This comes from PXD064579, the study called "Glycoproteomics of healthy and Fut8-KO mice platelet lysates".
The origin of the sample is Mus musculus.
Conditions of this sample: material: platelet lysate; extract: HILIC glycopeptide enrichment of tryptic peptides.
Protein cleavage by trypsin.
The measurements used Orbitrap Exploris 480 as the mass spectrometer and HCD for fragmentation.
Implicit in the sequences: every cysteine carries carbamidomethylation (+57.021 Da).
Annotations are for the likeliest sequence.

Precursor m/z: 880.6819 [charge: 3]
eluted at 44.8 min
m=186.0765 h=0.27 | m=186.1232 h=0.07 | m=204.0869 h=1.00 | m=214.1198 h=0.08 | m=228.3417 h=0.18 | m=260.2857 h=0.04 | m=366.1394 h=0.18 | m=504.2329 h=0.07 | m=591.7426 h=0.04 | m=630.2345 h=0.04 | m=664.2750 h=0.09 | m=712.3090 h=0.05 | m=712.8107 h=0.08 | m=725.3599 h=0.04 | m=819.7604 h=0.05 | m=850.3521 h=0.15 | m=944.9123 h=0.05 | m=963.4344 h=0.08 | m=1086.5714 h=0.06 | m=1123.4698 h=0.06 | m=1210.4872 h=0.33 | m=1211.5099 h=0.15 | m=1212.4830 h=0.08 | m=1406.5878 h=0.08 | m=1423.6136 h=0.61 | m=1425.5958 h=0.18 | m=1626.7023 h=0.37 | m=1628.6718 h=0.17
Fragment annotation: ox HexNAc-H2O (186.0765) | a2 (186.1232) | ox HexNAc (204.0869) | b2 (214.1198) | ox HexHexNAc (366.1394) | y4 (504.2329) | y5 (664.2750) | Y0^2+ (712.3090) | Y0^2+ M+1 (712.8107) | y6 (850.3521) | y7 (963.4344) | y8 (1123.4698) | y9 (1210.4872) | Y0 (1423.6136) | Y1 (1626.7023)
Candidate: N(+1216.42)VSCLWCNENK [good, 90%]
Molecular formula: C104H166N20O55S2
Theoretical neutral mass: 2639.0249 Da
Error: -0.4 ppm
Explained intensity: 75%
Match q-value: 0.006
Taxon: Mus musculus
Observed mass: 2639.024 Da